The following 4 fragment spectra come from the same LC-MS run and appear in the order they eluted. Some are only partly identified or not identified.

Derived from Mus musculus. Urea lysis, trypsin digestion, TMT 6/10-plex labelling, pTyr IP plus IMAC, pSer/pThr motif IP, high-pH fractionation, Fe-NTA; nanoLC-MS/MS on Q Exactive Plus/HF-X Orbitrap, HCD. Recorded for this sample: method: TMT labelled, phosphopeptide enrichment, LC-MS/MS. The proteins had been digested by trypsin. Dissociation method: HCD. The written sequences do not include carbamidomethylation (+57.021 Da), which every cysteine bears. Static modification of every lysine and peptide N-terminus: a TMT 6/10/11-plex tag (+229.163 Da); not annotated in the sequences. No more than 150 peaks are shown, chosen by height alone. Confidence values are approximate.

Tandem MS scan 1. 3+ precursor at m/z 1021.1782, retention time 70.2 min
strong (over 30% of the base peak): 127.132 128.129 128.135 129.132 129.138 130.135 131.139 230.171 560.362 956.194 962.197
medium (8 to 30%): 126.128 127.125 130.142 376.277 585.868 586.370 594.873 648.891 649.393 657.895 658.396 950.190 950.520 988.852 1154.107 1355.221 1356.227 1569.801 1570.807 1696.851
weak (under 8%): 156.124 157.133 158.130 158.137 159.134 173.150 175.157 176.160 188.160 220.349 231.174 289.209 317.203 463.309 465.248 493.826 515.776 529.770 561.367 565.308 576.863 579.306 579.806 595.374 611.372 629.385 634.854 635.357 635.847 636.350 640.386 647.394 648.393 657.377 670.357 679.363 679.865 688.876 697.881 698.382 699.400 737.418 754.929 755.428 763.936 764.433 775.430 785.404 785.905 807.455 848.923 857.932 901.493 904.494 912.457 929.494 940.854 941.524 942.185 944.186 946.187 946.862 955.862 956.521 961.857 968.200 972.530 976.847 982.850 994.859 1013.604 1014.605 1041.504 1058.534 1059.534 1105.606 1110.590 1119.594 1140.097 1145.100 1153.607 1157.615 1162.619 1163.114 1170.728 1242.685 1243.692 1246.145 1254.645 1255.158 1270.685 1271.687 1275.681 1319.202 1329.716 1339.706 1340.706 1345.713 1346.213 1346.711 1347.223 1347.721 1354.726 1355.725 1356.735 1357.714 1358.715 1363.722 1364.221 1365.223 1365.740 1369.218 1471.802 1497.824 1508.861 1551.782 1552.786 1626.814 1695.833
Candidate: SPERTEEVLSPDGS(ph)PSKS(ph)PSK
Estimated confidence: 60%
Runners-up: SPERTEEVLSPDGS(ph)PS(ph)KSPSK, probability 35%
Protein match: Gamma-adducin (Add3, Q9QYB5)
Taxon: Mus musculus
Observed mass: 3060.513 Da
Ion assignments for the leading candidate:
reporter ion: 126.128
reporter ion: 127.125
reporter ion: 127.132
reporter ion: 128.129
reporter ion: 128.135
reporter ion: 129.132
reporter ion: 129.138
reporter ion: 130.135
reporter ion: 130.142
reporter ion: 131.139
cleaved tag: 230.171
cleaved tag 13C: 231.174
a1: 289.209
b1: 317.203
y1: 376.277
y2: 463.309
b6^2: 465.248
y5-H3PO4^2: 493.826
b7^2: 529.770
y3: 560.362
y3 13C: 561.367
b8^2: 579.306
b8^2 13C: 579.806
y7-H3PO4^2: 585.868
y7-H3PO4^2 13C: 586.370
y4-H3PO4: 629.385
y7^2: 634.854
y7^2 13C: 635.357
b9^2: 635.847
b9^2 13C: 636.350
b10-H2O^2: 670.357
b10^2: 679.363
b10^2 13C: 679.865
y9-H3PO4^2: 697.881
b4: 699.400
b12^2: 785.404
b12^2 13C: 785.905
a6: 901.493
b6-NH3: 912.457
b6: 929.494
b7-NH3: 1041.504
b7: 1058.534
b7 13C: 1059.534
y7-H3PO4: 1170.728
a9: 1242.685
a9 13C: 1243.692
b9: 1270.685
b9 13C: 1271.687
a10: 1329.716
b10-H2O: 1339.706
b10-H2O 13C: 1340.706
b10: 1357.714
b10 13C: 1358.715
b12-H2O: 1551.782
b12-NH3: 1552.786
b12: 1569.801
b12 13C: 1570.807
b13: 1626.814
b14-H3PO4: 1695.833

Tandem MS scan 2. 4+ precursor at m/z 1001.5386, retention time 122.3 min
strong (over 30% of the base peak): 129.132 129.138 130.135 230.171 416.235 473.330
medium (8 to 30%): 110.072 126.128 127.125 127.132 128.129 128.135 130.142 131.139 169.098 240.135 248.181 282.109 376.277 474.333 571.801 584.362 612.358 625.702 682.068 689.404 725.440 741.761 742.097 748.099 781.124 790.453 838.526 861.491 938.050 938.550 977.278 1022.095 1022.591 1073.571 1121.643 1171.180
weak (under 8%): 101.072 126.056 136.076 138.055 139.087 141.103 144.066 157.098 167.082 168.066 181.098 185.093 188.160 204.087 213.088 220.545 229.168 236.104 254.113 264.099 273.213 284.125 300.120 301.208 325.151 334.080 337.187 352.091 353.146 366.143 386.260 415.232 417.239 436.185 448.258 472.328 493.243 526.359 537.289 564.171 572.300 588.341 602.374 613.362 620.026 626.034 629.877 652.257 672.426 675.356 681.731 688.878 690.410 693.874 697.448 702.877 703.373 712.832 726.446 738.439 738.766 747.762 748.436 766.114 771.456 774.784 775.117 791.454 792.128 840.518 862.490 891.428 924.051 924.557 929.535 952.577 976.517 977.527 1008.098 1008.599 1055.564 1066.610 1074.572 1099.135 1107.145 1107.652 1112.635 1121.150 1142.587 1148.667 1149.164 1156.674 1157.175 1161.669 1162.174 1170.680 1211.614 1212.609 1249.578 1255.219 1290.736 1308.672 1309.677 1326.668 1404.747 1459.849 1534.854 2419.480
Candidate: ADPVLLNNHSNLKPAPTVPAAPSS(ph)PDATSEPK
Estimated confidence: 98%
Protein match: Cell cycle exit and neuronal differentiation protein 1 (Cend1, Q9JKC6)
Taxon: Mus musculus
Observed mass: 4002.125 Da
Stretches of unproven order: P3-V4, H9-N11, L12-K13, P14-A15, P16-T17, P19-A21, P22-S24
Ion assignments:
imm(H): 110.072
reporter ion: 126.128
reporter ion: 127.125
reporter ion: 127.132
reporter ion: 128.129
reporter ion: 128.135
reporter ion: 129.132
reporter ion: 129.138
reporter ion: 130.135
reporter ion: 130.142
reporter ion: 131.139
internal PA-CO: 141.103
internal PS-CO: 157.098
internal PS-H2O: 167.082
internal PA: 169.098
internal PS: 185.093
internal DP: 213.088
cleaved tag: 230.171
internal PAA: 240.135
a1: 273.213
internal PDA: 284.125
b1: 301.208
internal PSS(ph)-H2O: 334.080
internal PAAP: 337.187
internal PSS(ph): 352.091
y1: 376.277
b2: 416.235
b2 13C: 417.239
y2: 473.330
y2 13C: 474.333
internal KPA: 526.359
y8^2: 537.289
internal PSS(ph)PD: 564.171
y9-H3PO4^2: 571.801
y9-H3PO4^2 13C: 572.300
y3-H2O: 584.362
y3: 602.374
b4: 612.358
b4 13C: 613.362
b13^3: 625.702
b13^3 13C: 626.034
internal SNLK: 672.426
b15^3: 681.731
b15^3 13C: 682.068
y4: 689.404
y4 13C: 690.410
b11-H2O^2: 693.874
a5: 697.448
b11^2: 702.877
b11^2 13C: 703.373
y11^2: 712.832
b5: 725.440
b5 13C: 726.446
b17^3: 747.762
b17^3 13C: 748.099
b17^3 13C2: 748.436
y5: 790.453
y5 13C: 791.454
b6: 838.526
y6: 861.491
y6 13C: 862.490
b13-NH3^2: 929.535
b13^2: 938.050
b13^2 13C: 938.550
b7: 952.577
y7: 976.517
y7 13C: 977.527
b15^2: 1022.095
b15^2 13C: 1022.591
y8-H2O: 1055.564
b8: 1066.610
y8: 1073.571
y8 13C: 1074.572
b17-NH3^2: 1112.635
b17^2: 1121.150
y9-H3PO4: 1142.587
b18-H2O^2: 1161.669
b18-H2O^2 13C: 1162.174
b18^2: 1170.680
y11-H3PO4: 1326.668
b11: 1404.747

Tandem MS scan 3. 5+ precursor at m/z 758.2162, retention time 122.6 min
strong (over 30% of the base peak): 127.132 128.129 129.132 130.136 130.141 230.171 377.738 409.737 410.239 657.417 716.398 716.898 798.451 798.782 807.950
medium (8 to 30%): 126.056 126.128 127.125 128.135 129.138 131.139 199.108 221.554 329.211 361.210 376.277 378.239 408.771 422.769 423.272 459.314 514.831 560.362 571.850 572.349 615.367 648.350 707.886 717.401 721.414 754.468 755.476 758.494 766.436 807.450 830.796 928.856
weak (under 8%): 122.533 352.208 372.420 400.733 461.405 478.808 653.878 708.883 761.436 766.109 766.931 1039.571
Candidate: KQELANSSDVTLPDRPLS(ph)PPLTAPPTM(ox)K
Estimated confidence: 40%
Runners-up: KQELANSSDVT(ph)LPDRPLSPPLTAPPTM(ox)K, probability 35%; KQELANSSDVTLPDRPLSPPLT(ph)APPTM(ox)K, probability 10%; another sequence or form, probability 15%
Protein match: Rap1 GTPase-activating protein 2 (Rap1gap2, Q5SVL6)
Taxon: Mus musculus
Observed mass: 3786.045 Da
Ion assignments for the leading candidate:
reporter ion: 126.128
reporter ion: 127.125
reporter ion: 127.132
reporter ion: 128.129
reporter ion: 128.135
reporter ion: 129.132
reporter ion: 129.138
reporter ion: 130.136
reporter ion: 130.141
reporter ion: 131.139
internal PT: 199.108
cleaved tag: 230.171
y4-CH4SO^2: 329.211
y4-H2O^2: 352.208
y4^2: 361.210
y1: 376.277
y5-CH4SO^2: 377.738
y5-CH4SO^2 13C: 378.239
y5-H2O^2: 400.733
y5^2: 409.737
y5^2 13C: 410.239
b3^2: 422.769
b3^2 13C: 423.272
y2-CH4SO: 459.314
b5^2: 514.831
y3-CH4SO: 560.362
b6^2: 571.850
b6^2 13C: 572.349
b7^2: 615.367
y4-CH4SO: 657.417
b9-NH3^2: 707.886
b9^2: 716.398
b9^2 13C: 716.898
b9^2 13C2: 717.401
y4: 721.414
y5-CH4SO: 754.468
y5-CH4SO 13C: 755.476
b11-H2O^2: 807.450
b11-NH3^2: 807.950

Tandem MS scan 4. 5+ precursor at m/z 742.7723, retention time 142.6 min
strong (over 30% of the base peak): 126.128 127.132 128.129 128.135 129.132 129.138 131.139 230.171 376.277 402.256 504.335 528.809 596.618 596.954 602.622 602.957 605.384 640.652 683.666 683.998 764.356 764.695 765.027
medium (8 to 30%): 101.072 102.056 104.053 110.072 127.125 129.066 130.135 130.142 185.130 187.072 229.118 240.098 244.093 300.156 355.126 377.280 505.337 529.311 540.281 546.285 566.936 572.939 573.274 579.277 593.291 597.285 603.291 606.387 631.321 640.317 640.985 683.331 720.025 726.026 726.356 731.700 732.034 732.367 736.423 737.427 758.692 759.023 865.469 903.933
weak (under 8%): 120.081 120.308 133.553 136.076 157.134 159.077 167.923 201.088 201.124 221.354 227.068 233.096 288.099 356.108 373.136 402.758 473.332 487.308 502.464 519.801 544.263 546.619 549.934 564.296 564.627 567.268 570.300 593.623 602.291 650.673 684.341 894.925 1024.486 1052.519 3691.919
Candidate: KSEPSS(ph)PDHGSSAIEQDLAALDAEMTQK
Estimated confidence: 70%
Runners-up: KSEPS(ph)SPDHGSSAIEQDLAALDAEMTQK, probability 20%
Observed mass: 3708.825 Da
Ion assignments for the leading candidate:
imm(Q): 101.072
imm(E): 102.056
imm(M): 104.053
imm(H): 110.072
reporter ion: 126.128
reporter ion: 127.125
reporter ion: 127.132
reporter ion: 128.129
reporter ion: 128.135
reporter ion: 129.132
reporter ion: 129.138
reporter ion: 130.135
reporter ion: 130.142
reporter ion: 131.139
cleaved tag: 230.171
internal DLA: 300.156
internal EQD-H2O: 355.126
internal EQD: 373.136
y1: 376.277
y1 13C: 377.280
b3^2: 402.256
b3^2 13C: 402.758
y2-NH3: 487.308
y2: 504.335
y2 13C: 505.337
b6-H3PO4^2: 528.809
b6-H3PO4^2 13C: 529.311
b11^3: 549.934
b13^3: 602.622
b13^3 13C: 602.957
b13^3 13C2: 603.291
y3: 605.384
y3 13C: 606.387
b14^3: 640.317
b15^3: 683.331
y4: 736.423
y4 13C: 737.427
b17^3: 764.356
b17^3 13C: 764.695
b17^3 13C2: 765.027
y5: 865.469
b15^2: 1024.486